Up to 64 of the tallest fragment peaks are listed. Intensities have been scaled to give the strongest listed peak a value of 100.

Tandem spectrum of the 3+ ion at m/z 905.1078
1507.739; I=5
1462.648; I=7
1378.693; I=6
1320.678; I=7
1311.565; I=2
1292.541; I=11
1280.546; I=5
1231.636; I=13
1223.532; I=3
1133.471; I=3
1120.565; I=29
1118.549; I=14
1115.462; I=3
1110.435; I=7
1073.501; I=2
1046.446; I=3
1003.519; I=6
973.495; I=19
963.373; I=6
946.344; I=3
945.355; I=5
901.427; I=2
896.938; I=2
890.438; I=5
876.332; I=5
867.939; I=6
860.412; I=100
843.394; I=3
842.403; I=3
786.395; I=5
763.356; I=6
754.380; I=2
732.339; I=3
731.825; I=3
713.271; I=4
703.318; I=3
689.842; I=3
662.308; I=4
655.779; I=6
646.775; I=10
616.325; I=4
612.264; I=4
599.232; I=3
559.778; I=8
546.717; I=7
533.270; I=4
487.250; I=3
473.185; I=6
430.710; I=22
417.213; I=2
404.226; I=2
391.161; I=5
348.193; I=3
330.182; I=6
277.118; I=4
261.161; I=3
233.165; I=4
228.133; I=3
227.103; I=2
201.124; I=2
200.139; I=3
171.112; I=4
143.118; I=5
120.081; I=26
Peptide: AVPEGGEENYSFLSIFLPTEEQTR (0.99)
Modifications: none | Precursor mass error: +3.6 ppm | Matched intensity: 60% | Cleavages seen: 12 of 23 | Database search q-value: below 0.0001 | Precursor neutral mass: 2712.302 Da
Peak labels:
1507.739; I=5 "?"
1462.648; I=7 "b14-H2O"
1378.693; I=6 "?"
1320.678; I=7 "y11"
1311.565; I=2 "?"
1292.541; I=11 "?"
1280.546; I=5 "b12"
1231.636; I=13 "?"
1223.532; I=3 "?"
1133.471; I=3 "b11"
1120.565; I=29 "y9"
1118.549; I=14 "?"
1115.462; I=3 "b11-H2O"
1110.435; I=7 "?"
1073.501; I=2 "?"
1046.446; I=3 "b10"
1003.519; I=6 "?"
973.495; I=19 "y8"
963.373; I=6 "?"
946.344; I=3 "?"
945.355; I=5 "?"
901.427; I=2 "?"
896.938; I=2 "?"
890.438; I=5 "?"
876.332; I=5 "?"
867.939; I=6 "?"
860.412; I=100 "y7"
843.394; I=3 "y7-NH3"
842.403; I=3 "y7-H2O"
786.395; I=5 "?"
763.356; I=6 "y6"
754.380; I=2 "?"
732.339; I=3 "?"
731.825; I=3 "?"
713.271; I=4 "?"
703.318; I=3 "?"
689.842; I=3 "?"
662.308; I=4 "y5"
655.779; I=6 "?"
646.775; I=10 "?"
616.325; I=4 "?"
612.264; I=4 "?"
599.232; I=3 "int(PEGGEE)"
559.778; I=8 "?"
546.717; I=7 "?"
533.270; I=4 "y4"
487.250; I=3 "y8(2+)"
473.185; I=6 "?"
430.710; I=22 "y7(2+)"
417.213; I=2 "?"
404.226; I=2 "y3"
391.161; I=5 "?"
348.193; I=3 "int(SFL)"
330.182; I=6 "int(SFL-H2O)"
277.118; I=4 "?"
261.161; I=3 "int(FL)"
233.165; I=4 "int(FL-CO)"
228.133; I=3 "?"
227.103; I=2 "int(PE)"
201.124; I=2 "int(LS)"
200.139; I=3 "?"
171.112; I=4 "b2"
143.118; I=5 "a2"
120.081; I=26 "F immonium"

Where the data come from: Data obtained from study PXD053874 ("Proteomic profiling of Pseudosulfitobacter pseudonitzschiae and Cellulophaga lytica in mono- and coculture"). The study covers Cellulophaga lytica and Pseudosulfitobacter pseudonitzschiae. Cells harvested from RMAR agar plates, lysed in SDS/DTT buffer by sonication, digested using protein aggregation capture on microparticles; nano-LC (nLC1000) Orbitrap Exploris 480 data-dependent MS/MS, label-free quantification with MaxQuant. Sample details: material: cells from agar colonies; medium: RMAR agar (1.2% agar). For digestion, trypsin was used. Instrument and fragmentation method: Orbitrap Exploris 480, HCD.